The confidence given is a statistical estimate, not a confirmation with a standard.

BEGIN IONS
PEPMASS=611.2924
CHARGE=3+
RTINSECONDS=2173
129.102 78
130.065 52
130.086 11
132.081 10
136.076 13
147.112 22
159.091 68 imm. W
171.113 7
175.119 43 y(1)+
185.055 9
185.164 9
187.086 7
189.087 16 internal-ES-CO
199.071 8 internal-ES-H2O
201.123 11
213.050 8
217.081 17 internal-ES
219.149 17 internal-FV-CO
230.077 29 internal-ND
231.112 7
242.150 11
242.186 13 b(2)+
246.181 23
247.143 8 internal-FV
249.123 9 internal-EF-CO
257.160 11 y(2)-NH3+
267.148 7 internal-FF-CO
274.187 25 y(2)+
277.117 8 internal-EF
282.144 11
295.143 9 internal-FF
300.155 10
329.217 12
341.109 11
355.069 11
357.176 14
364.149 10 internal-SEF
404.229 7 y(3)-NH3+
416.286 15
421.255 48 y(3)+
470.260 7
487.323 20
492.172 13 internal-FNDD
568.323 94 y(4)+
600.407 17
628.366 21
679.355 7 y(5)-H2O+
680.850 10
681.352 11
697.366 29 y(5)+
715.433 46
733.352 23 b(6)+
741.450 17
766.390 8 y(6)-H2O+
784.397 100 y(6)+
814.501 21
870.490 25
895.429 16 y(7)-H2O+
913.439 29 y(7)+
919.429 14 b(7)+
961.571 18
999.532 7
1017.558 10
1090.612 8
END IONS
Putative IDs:
1) IKFNDDWESEFFVR, 0.99
Mods: none
Elemental formula: C86H118N20O25
Error: -1.3 ppm
Explained intensity: 53%
Bond coverage: 9 of 13
Protein match: Homoserine dehydrogenase (Cthe_0290, A3DC50)
Location: 340-353
Organism: Acetivibrio thermocellus
Measured neutral mass: 1830.855 Da
Order not shown by the fragments: I1-K2, F3-D6

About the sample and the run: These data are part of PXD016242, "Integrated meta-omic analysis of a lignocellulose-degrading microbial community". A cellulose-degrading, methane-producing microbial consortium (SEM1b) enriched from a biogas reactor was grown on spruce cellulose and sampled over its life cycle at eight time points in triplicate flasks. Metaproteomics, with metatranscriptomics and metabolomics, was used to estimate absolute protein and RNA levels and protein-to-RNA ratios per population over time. Sample conditions: organism: SEM1b microbial consortium (Ruminiclostridium thermocellum, Coprothermobacter proteolyticus, Methanothermobacter thermautotrophicus and others); material: cells from culture; medium: spruce cellulose medium; time: 18 h. The proteins were cleaved with trypsin. Data were collected with HCD fragmentation on Q Exactive.